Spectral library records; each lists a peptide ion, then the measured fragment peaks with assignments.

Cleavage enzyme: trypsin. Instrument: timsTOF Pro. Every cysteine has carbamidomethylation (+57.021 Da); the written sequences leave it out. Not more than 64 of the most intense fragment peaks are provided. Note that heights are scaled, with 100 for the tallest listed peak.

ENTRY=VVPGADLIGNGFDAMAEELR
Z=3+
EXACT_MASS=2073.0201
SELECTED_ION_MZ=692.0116
mz,relative abundance,label
263.099,4,internal FD
270.164,4,
330.128,4,internal AEE
341.144,17,internal PGAD
385.185,5,
398.198,6,
417.244,10,y3
418.178,5,
426.241,23,
428.154,4,
454.230,44,internal PGADL
456.156,4,
471.251,3,
492.187,6,
502.590,4,
507.284,4,
521.307,6,
524.284,4,
529.271,4,
532.279,3,
546.286,23,y4
555.764,3,
563.230,4,
566.059,4,
567.316,18,internal PGADLI
586.263,5,
600.750,4,
617.323,100,y5
617.778,4,y11-H2O++
646.290,4,y12-H2O++
652.363,7,b7
712.841,3,
720.429,3,
721.347,4,
738.381,9,
743.272,4,
744.908,4,
748.362,47,y6
777.395,5,
778.371,6,
784.371,9,
795.403,23,
803.035,4,
819.399,38,y7
821.401,11,
865.838,4,
882.408,4,
929.928,5,y18-NH3++
934.430,66,y8
938.548,4,
988.474,4,
1013.587,5,
1033.061,4,
1039.476,19,
1057.496,13,
1138.517,7,y10
1139.542,15,
1220.517,4,
1279.922,5,
1293.553,4,
1309.571,8,y12
1311.584,5,
1397.627,4,
1875.888,20,y18
$$$$
Match probability: 0.99

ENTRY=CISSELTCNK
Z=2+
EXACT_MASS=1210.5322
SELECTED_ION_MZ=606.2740
mz,relative abundance,label
246.127,16,a2
274.078,9,
277.168,10,
305.192,9,
341.086,9,
345.153,7,
345.661,8,
348.138,6,
352.665,7,
368.191,7,
388.156,7,
391.045,9,
394.194,10,
395.136,6,
396.264,6,
397.719,6,
398.615,8,
400.231,6,
405.156,7,
414.161,6,
425.183,8,
438.272,26,
456.136,7,
464.254,6,
472.244,6,
500.680,9,
502.175,7,
505.204,12,y4-NH3
506.188,8,
511.196,8,
518.243,7,
522.238,13,y4
524.141,6,
534.216,7,
541.226,10,
547.263,7,
548.296,6,
560.297,6,
561.718,7,
586.175,7,
597.813,7,
601.740,11,
611.207,8,
617.306,6,y5-H2O
635.317,7,y5
665.282,6,
666.230,7,
700.264,7,
741.419,6,
764.369,14,y6
784.413,7,
798.382,6,
812.405,23,
814.369,7,
820.412,11,
826.193,7,
851.388,11,y7
910.371,7,
938.423,81,y8
971.470,8,
1002.476,6,
1091.491,6,
1113.568,6,
1211.626,100,
$$$$
Match probability: 0.99

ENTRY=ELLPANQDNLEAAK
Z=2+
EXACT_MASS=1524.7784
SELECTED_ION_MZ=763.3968
mz,relative abundance,label
197.128,1,
215.138,4,a2
243.132,2,b2
411.201,4,internal PANQ
411.224,2,
418.232,2,y4
501.748,2,y9++
526.224,3,internal PANQD
577.274,5,y11-NH3++
595.255,1,
605.212,3,
627.316,2,
640.271,2,internal PANQDN
641.791,1,
642.336,12,y12++
714.304,1,
725.358,1,
726.359,1,
736.321,2,
753.354,3,
760.384,4,y7
839.346,1,
865.368,2,
871.410,3,y8-NH3
882.394,5,
888.443,7,y8
953.433,3,
995.471,1,b9
1002.485,18,y9
1022.443,1,
1024.470,3,
1043.486,1,
1056.501,2,y10-NH3
1073.521,13,y10
1152.555,2,y11-H2O
1154.551,2,
1170.574,100,y11
1266.642,1,y12-NH3
1283.662,12,y12
1284.656,1,y12 13C
1479.748,2,
1480.754,2,
$$$$
Match probability: 0.99

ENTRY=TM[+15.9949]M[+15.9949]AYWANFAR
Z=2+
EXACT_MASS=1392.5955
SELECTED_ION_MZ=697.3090
mz,relative abundance,label
246.154,7,y2
288.270,8,
333.134,7,
393.222,8,y3
401.199,7,
406.109,7,
439.214,9,
442.168,7,
455.204,8,
464.224,7,y7++
467.161,10,b4
470.195,7,
470.294,9,
488.201,10,
500.252,8,
511.182,8,
512.212,7,
514.065,8,
521.273,10,
546.235,14,
554.269,8,
578.303,41,y5
590.239,8,
597.763,8,
611.277,7,
617.232,8,
620.666,10,
631.834,8,
632.774,10,
633.308,8,
634.305,17,
637.416,7,
642.995,8,
643.298,7,
648.292,15,
656.304,8,
657.306,9,
665.304,24,parent-CH4SO++
675.340,7,
675.373,8,
707.301,7,
764.379,100,y6
766.436,7,
770.302,10,
788.916,12,
796.344,10,
823.409,9,
829.383,7,
837.438,16,
845.470,11,
851.492,17,
890.492,7,
908.462,11,
923.941,7,
927.441,37,y7
944.506,7,
998.492,7,
999.481,58,
1054.486,7,
1081.516,18,y9-CH4SO
1091.657,7,
1145.515,23,y9
1148.519,9,
1504.816,29,
$$$$
Match probability: 0.99